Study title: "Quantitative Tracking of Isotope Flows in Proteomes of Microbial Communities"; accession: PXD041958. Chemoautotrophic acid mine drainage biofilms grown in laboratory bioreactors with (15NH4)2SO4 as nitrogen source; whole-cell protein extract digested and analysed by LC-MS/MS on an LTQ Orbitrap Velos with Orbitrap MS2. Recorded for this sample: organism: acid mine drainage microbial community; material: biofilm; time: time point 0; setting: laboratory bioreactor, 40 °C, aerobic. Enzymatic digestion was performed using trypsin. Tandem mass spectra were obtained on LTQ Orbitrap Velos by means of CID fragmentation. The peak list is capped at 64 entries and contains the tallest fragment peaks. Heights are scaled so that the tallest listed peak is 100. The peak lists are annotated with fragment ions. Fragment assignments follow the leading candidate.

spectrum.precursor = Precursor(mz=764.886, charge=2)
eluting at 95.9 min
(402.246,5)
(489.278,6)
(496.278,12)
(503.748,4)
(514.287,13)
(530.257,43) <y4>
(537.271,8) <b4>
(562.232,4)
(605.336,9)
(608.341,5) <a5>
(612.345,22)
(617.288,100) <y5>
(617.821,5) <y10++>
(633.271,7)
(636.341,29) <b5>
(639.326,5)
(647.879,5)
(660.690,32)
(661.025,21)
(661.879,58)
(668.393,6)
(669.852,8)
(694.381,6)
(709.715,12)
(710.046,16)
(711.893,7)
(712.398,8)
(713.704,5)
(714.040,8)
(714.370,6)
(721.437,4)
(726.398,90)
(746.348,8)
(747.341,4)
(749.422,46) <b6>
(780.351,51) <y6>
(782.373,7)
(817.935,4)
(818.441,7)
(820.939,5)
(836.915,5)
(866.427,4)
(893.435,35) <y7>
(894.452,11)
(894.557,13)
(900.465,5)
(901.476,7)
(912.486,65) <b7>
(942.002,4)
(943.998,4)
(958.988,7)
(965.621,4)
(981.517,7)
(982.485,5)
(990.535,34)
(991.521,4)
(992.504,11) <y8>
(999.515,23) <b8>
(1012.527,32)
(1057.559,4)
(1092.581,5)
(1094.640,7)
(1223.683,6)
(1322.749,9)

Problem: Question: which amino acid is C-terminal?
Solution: R = arginine.

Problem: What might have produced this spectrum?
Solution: FFLEVLYSPEER
Confidence in the match: high